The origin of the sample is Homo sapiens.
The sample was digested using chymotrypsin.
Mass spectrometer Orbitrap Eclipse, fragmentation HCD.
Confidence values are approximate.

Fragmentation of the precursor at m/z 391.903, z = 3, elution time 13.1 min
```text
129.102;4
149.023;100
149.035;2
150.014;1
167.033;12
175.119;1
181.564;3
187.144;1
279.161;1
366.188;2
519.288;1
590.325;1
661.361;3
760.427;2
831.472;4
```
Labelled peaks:
y1	175.119
y4	519.288
y5	590.325
y6	661.361
y7	760.427
y8	831.472
a2	187.144
Interpretation: ITKAVAASKER (0.90)
Formula: C50H92N16O16 | Explained intensity: 10% | Neutral mass: 1172.687 Da